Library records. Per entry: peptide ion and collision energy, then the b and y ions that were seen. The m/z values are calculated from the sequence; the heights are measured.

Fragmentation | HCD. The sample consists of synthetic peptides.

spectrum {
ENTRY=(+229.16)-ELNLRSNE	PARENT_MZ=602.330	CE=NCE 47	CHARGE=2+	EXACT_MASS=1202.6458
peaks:
586.3398 <100> [b3]
359.2128 <63> [b1]
472.2969 <49> [b2]
699.4238 <24> [b4]
845.4476 <16> [y7]
428.2661 <10> [b5^2]
505.2365 <7> [y4]
618.3206 <7> [y5]
262.1034 <5> [y2]
148.0604 <4> [y1]
732.3635 <4> [y6]
349.1354 <3> [y3]
471.7821 <3> [b6^2]
528.8036 <2> [b7^2]
}

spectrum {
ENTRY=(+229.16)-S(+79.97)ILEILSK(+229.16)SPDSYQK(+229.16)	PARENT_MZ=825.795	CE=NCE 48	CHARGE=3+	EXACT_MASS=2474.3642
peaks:
376.2757 <100> [y1]
754.4297 <55> [y4]
504.3343 <40> [y2]
397.1686 <39> [b1]
966.5094 <37> [y6]
1053.5414 <17> [y7]
667.3976 <15> [y3]
755.4383 <13> [b9^2]
752.3793 <10> [b4]
869.4566 <8> [y5]
}

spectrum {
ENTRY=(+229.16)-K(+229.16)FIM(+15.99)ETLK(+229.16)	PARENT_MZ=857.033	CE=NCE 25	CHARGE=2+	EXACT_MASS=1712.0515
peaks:
376.2757 <100> [y1]
587.4281 <72> [b1]
590.4075 <61> [y3]
1126.6379 <56> [y7]
1337.7903 <56> [b7]
1123.6586 <42> [b5]
847.5806 <34> [b3]
734.4965 <28> [b2]
489.3598 <27> [y2]
866.4855 <22> [y5]
979.5695 <17> [y6]
669.3988 <16> [b7^2]
719.4501 <11> [y4]
994.6160 <11> [b4]
}

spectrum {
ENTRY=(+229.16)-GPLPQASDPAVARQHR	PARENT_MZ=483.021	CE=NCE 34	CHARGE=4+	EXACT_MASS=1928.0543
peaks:
467.7701 <100> [y8^2]
497.3285 <72> [b3]
604.3182 <34> [y11^2]
287.1917 <15> [b1]
568.7996 <14> [y10^2]
668.3475 <13> [y12^2]
478.2516 <9> [y13^3]
175.1190 <8> [y1]
384.2444 <5> [b2]
716.8738 <5> [y13^2]
525.2836 <3> [y9^2]
312.1779 <2> [y2]
440.2365 <2> [y3]
722.4398 <2> [b5]
}

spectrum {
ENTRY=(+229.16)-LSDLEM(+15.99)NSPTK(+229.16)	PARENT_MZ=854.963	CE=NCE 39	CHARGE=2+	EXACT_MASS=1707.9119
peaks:
545.3132 <100> [b3]
574.3762 <64> [y3]
787.4399 <58> [b5]
376.2757 <40> [y1]
343.2543 <35> [b1]
658.3973 <24> [b4]
661.4082 <23> [y4]
430.2863 <16> [b2]
775.4511 <14> [y5]
477.3234 <6> [y2]
922.4865 <1> [y6]
934.4753 <1> [b6]
1048.5182 <1> [b7]
1135.5503 <1> [b8]
}

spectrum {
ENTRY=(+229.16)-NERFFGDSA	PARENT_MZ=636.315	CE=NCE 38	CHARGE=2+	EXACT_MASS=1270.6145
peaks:
548.2747 <100> [b7^2]
177.0870 <12> [y2]
473.2557 <8> [b2]
591.7907 <7> [b8^2]
344.2131 <6> [b1]
490.7612 <4> [b6^2]
799.3734 <4> [y7]
388.7163 <3> [b4^2]
462.2505 <3> [b5^2]
496.2038 <1> [y5]
629.3568 <1> [b3]
928.4159 <1> [y8]
1095.5421 <1> [b7]
}

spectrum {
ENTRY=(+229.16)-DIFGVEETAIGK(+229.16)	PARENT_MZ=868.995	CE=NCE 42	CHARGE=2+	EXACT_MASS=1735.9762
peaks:
345.1971 <100> [b1]
433.2972 <36> [y2]
458.2812 <30> [b2]
662.3711 <25> [b4]
376.2757 <15> [y1]
605.3496 <15> [b3]
546.3813 <12> [y3]
761.4395 <11> [b5]
617.4184 <8> [y4]
890.4821 <8> [b6]
1019.5247 <6> [b7]
718.4661 <5> [y5]
1120.5724 <4> [b8]
847.5087 <3> [y6]
976.5513 <3> [y7]
1132.6411 <2> [y9]
1191.6095 <2> [b9]
1279.7096 <1> [y10]
}

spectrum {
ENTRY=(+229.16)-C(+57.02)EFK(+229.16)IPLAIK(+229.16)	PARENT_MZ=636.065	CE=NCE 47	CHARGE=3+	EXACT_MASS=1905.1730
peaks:
376.2757 <100> [y1]
512.2885 <77> [b4^2]
770.5338 <60> [y5]
519.2435 <49> [b2]
560.3969 <47> [y3]
489.3598 <43> [y2]
390.2009 <36> [b1]
568.8306 <31> [b5^2]
666.3119 <31> [b3]
673.8990 <14> [b7^2]
673.4810 <11> [y4]
1023.5698 <8> [b4]
617.3569 <6> [b6^2]
709.4175 <6> [b8^2]
883.6178 <5> [y6]
1136.6538 <3> [b5]
694.4757 <2> [y8^2]
}

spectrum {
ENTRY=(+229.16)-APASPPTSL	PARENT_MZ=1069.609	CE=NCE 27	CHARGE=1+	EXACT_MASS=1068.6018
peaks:
514.2871 <100> [y5]
556.3292 <93> [b4]
769.4091 <65> [y8]
301.2073 <26> [b1]
469.2972 <22> [b3]
601.3192 <11> [y6]
938.5145 <10> [b8]
851.4824 <7> [b7]
417.2344 <4> [y4]
398.2601 <3> [b2]
653.3820 <2> [b5]
}